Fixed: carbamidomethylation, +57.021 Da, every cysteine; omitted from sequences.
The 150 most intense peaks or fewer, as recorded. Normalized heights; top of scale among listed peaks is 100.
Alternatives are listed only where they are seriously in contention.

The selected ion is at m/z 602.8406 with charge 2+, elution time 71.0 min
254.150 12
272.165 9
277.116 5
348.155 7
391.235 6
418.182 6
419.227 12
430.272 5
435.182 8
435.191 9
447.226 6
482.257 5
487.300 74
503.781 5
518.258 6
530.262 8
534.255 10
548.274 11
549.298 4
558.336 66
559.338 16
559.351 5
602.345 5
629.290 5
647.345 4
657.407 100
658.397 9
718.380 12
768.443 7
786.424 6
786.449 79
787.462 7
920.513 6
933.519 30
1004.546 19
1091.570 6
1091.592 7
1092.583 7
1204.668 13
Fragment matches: 430.27: y4 | 487.30: y5 +G | 558.34: y6 +A | 657.41: y7 +V | 786.45: y8 +E | 933.52: y9 +F | 1004.55: y10 +A | 1091.59: y11 +S | 272.17: b3 +LSA | 419.23: b4 +F | 548.27: b5 +E | 647.35: b6 +V | 718.38: b7 +A | 768.44: y8-H2O | 254.15: b3-H2O | 530.26: b5-H2O | 391.24: a4 | 1204.67: precursor | 348.16: internal-AFE | 435.19: internal-SAFE | 447.23: internal-AFEV | 559.34: y6+i
Match: LSAFEVAGAIAR (confidence 99%)
Mods: none; Monoisotopic mass: 1203.6612 Da; Share of listed intensity explained: 83%; Bond coverage: 8 of 11; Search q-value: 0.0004; Protein: Baseplate protein J-like barrel domain-containing protein (A0A6M4B7M4); Neutral mass: 1203.667 Da; Termini: one end was not made by the enzyme; Residues the ladder does not order: A9-R12

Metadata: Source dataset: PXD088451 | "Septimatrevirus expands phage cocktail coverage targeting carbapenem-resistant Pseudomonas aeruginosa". The proteins underwent trypsin digestion. The spectra were recorded on timsTOF HT.